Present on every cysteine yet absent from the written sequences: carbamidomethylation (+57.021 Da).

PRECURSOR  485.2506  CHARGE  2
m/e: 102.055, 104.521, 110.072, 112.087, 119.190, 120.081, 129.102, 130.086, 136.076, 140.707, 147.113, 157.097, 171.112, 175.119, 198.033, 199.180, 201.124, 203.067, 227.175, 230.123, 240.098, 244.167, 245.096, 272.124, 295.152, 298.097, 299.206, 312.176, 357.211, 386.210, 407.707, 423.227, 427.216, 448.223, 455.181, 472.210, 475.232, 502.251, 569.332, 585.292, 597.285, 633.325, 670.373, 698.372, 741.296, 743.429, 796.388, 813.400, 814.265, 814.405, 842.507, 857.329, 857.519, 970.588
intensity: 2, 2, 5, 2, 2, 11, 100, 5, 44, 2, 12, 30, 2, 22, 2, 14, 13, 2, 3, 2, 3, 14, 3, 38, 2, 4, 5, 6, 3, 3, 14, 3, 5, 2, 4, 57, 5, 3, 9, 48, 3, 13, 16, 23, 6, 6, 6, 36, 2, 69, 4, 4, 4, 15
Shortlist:
* GVDLICHR: very high, 99%
Mods: only the fixed ones
Chemical formula: C40H68N14O12S
Theoretical neutral mass: 968.4862 Da
Precursor error: +0.5 ppm
Share of listed intensity explained: 56%
Cleavages seen: 6 of 7
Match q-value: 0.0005
Residues whose order the peaks leave open: G1-V2
Interpreted peaks: y1+ +R = 175.119, y2+ +H = 312.176, y3+ +C = 472.210, y4+ +I = 585.292, y5+ +L = 698.372, y6+ +D = 813.400, b2+ +GV = 157.097, b3+ +D = 272.124, y2-NH3+ = 295.152, y3-NH3+ = 455.181, y6-NH3+ = 796.388, y7-NH3++ = 448.223, a2+ = 129.102, int LI-CO = 199.180, int LI = 227.175, int CH = 298.097, imm. H = 110.072, imm. R-NH3 = 112.087

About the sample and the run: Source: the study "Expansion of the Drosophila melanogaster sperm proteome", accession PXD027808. Organism(s): Drosophila melanogaster. Peptides were produced with trypsin as the protease. Instrument of acquisition: Q Exactive.